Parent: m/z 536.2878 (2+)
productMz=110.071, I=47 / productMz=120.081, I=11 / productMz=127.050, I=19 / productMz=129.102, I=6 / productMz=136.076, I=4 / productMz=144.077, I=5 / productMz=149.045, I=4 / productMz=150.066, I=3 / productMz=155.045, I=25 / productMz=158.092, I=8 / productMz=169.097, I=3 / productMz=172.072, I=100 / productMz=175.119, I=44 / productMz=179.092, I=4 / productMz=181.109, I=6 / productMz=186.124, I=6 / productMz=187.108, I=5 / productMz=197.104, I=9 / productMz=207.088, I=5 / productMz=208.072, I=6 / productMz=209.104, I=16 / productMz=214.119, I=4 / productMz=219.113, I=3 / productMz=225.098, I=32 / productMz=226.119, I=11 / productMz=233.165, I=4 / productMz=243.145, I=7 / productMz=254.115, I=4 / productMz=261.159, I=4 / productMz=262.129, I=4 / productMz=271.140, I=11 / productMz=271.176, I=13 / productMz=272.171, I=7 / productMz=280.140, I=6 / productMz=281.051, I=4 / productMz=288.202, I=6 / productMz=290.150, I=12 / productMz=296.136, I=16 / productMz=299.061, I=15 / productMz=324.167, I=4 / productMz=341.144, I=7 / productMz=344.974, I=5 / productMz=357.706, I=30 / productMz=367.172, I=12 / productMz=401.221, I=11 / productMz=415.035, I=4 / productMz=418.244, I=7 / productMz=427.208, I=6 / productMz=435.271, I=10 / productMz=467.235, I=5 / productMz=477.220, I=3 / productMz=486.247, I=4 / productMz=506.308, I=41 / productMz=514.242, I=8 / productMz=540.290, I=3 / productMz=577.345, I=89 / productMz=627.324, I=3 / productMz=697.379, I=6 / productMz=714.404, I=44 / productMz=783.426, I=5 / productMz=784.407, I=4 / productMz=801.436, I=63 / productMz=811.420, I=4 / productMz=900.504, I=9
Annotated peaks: 175.119 = y1 +R; 288.202 = y2 +L; 435.271 = y3 +F; 506.308 = y4 +A; 577.345 = y5 +A; 714.404 = y6 +H; 357.706 = y6^2+; 801.436 = y7 +S; 401.221 = y7^2+; 900.504 = y8 +V; 172.072 = b2 +GN; 271.140 = b3 +V; 158.092 = y1-NH3; 271.176 = y2-NH3; 418.244 = y3-NH3; 697.379 = y6-NH3; 783.426 = y7-H2O; 784.407 = y7-NH3; 155.045 = b2-NH3; 254.115 = b3-NH3; 341.144 = b4-NH3; 477.220 = b5-H2O; 144.077 = a2; 243.145 = a3; 169.097 = int VS-H2O; 181.109 = int HA-CO; 186.124 = int NV-CO; 187.108 = int VS; 197.104 = int SH-CO; 207.088 = int SH-H2O; 209.104 = int HA; 214.119 = int NV; 219.113 = int AF; 225.098 = int SH; 233.165 = int FL-CO; 261.159 = int FL; 280.140 = int HAA; 290.150 = int AAF; 296.136 = int SHA; 324.167 = int VSH; 367.172 = int SHAA; 427.208 = int HAAF; 110.071 = imm H; 120.081 = imm F
Sequences that fit:
#1 GNVSHAAFLR: 99%
Mods: none
Theoretical neutral mass: 1070.5621 Da
Precursor mass error: -1.0 ppm
Bonds covered: 8 of 9
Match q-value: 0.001
Residues whose order the peaks leave open: G1-N2

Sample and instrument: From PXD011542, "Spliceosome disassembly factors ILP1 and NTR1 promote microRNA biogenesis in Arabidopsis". Sample: Arabidopsis thaliana. Study of how the intron lariat spliceosome disassembly factors ILP1 and NTR1 promote microRNA biogenesis in Arabidopsis. Immunoprecipitation with GFP-Trap from flowers of plants expressing ILP1-GFP or free GFP (35S-GFP control), followed by LC-MS/MS, identifies ILP1-interacting proteins such as NTR1. The sample: material: flowers; genotype: ILP1-GFP transgenic; treatment: pull-down with ILP1-GFP bait; extract: GFP-Trap immunoprecipitate. Proteolytic enzyme: trypsin. The instrument in this experiment was LTQ Orbitrap Elite; ions were fragmented by HCD.